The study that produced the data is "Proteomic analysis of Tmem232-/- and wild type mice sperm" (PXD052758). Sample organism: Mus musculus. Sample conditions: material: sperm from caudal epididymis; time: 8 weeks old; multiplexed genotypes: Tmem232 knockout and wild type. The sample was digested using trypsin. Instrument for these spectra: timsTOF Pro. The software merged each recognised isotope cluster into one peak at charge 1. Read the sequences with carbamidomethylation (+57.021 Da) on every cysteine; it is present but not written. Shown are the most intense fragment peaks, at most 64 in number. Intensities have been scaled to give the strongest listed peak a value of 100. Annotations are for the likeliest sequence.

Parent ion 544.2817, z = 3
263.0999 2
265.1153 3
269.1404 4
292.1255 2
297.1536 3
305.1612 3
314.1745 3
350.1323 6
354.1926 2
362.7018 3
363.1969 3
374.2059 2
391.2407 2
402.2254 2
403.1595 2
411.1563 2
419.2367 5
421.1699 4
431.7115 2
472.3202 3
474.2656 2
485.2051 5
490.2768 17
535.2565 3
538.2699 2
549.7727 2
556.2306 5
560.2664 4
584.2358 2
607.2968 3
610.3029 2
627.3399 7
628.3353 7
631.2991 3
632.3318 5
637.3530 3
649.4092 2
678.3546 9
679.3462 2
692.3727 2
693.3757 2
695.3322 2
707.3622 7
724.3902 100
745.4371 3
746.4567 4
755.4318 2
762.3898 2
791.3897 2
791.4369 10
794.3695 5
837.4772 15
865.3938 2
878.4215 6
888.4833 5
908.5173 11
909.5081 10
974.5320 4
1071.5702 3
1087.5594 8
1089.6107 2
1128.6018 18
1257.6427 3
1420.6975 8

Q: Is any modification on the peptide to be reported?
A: No, there is none to report.

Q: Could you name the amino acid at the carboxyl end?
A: R (arginine).

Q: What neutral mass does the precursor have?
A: 1629.823 Da [(m/z − 1.00728) × 3].

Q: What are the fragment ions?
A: y5++ = 314.1745; internal-YEG = 350.1323; y6-NH3++ = 354.1926; y6++ = 362.7018; b3+ = 374.2059; y3+ = 419.2367; internal-EGYA = 421.1699; y4+ = 490.2768; b5+ = 560.2664; y5-NH3+ = 610.3029; y5+ = 627.3399; y6-NH3+ = 707.3622; y6+ = 724.3902; b7+ = 794.3695; y7+ = 837.4772; y8+ = 908.5173; y9+ = 1071.5702; y10+ = 1128.6018; y11+ = 1257.6427; y12+ = 1420.6975

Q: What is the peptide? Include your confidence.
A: PIYEGYALPHAIMR
How sure: almost certain, 99%

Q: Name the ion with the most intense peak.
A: Assignment for m/z 724.3902: y6+, i.e. the last 6 residues (PHAIMR), charge 1+.

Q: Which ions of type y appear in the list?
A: y3, y4, y5, y6, y7, y8, y9, y10, y11 and y12.

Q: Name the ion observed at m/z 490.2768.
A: m/z 490.2768 is assigned as y4+, that is, the last 4 residues (AIMR), charge 1+.

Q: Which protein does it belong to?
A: Actin, alpha skeletal muscle (Acta1, P68134), residues 166 to 179; number of other genes with the same peptide: 4.